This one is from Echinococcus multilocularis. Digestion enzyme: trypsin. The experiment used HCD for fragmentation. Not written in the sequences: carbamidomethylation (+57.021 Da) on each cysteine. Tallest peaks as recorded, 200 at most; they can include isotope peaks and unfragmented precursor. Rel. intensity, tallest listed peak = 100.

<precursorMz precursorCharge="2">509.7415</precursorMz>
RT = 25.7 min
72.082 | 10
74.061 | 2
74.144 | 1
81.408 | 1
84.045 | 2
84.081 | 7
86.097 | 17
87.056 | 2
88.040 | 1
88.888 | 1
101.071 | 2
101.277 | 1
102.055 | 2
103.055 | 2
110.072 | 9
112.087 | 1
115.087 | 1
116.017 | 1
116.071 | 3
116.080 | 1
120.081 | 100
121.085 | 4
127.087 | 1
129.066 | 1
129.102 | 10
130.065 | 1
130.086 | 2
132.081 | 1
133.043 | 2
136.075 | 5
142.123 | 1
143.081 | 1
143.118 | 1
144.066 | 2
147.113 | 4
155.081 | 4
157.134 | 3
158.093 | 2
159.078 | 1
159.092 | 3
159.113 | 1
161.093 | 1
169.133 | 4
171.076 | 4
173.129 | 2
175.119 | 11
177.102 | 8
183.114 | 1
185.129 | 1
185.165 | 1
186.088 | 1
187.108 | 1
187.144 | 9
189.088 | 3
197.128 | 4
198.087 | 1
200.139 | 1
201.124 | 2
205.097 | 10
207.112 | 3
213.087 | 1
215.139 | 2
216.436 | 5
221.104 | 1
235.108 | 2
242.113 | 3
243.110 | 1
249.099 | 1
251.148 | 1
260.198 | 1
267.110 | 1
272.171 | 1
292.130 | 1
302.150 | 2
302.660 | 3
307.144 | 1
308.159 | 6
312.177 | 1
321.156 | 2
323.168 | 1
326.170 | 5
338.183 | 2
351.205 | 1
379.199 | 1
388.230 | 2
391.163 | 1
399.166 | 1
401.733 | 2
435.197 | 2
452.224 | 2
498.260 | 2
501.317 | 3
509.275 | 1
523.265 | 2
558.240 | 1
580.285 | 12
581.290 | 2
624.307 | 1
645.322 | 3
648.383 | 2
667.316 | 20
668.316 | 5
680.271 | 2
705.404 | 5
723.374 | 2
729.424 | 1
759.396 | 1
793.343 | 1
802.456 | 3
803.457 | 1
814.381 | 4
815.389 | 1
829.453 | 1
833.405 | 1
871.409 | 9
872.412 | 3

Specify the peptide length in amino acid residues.
Residues: 9.

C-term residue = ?
R = arginine.

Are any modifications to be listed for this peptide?
Modifications to report: none.

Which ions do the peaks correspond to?
- 87.056: Imm-N
- 101.071: int GA-CO
- 112.087: Imm-R-NH3
- 120.081: Imm-F
- 121.085: Imm-F isotope
- 129.066: int GA
- 136.075: Imm-Y
- 158.093: y1-NH3
- 175.119: y1
- 177.102: a2
- 186.088: int AN
- 205.097: b2
- 207.112: int FS-CO
- 235.108: int FS
- 243.110: int GAN
- 292.130: int GFS
- 321.156: y2-NH3
- 338.183: y2
- 435.197: y3-NH3
- 452.224: y3
- 523.265: y4
- 580.285: y5
- 581.290: y5 isotope
- 667.316: y6
- 668.316: y6 isotope
- 814.381: y7
- 815.389: y7 isotope
- 871.409: y8
- 872.412: y8 isotope

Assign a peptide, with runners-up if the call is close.
FGFSGANYR (99%)

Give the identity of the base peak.
m/z 120.081 is identified as Imm-F, representing the immonium ion of phenylalanine.

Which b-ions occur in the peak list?
b2.

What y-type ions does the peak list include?
y1, y2, y3, y4, y5, y6, y7 and y8.

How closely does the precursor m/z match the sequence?
Theoretical m/z = 509.7407, thus error = +1.6 ppm.